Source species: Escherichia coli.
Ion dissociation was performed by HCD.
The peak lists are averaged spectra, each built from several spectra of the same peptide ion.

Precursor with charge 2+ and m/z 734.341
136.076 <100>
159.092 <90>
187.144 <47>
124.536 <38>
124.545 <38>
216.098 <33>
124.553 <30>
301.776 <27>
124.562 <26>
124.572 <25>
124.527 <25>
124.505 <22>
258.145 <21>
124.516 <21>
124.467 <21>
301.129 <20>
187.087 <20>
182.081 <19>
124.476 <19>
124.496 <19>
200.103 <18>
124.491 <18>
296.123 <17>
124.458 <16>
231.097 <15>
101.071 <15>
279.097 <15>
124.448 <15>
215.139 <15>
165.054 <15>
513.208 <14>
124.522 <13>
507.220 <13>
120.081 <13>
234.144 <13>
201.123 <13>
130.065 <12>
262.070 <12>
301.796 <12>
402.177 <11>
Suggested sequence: GGWTELDLAQTNY - very likely
Modified residues: none | Monoisotopic mass: 1466.6678 Da | Intensity explained: 33% | Cleavages seen: 4 of 12 | Protein: Ribosomal large subunit pseudouridine synthase B (rluB, P37765) | Protein positions: 227-239
Fragment assignments:
182.081,y1
296.123,y2
301.129,b3
402.177,b4
279.097,y2-17
507.220,y4-18
513.208,b5-18
101.071,Imm-Q
136.076,Imm-Y
159.092,Imm-W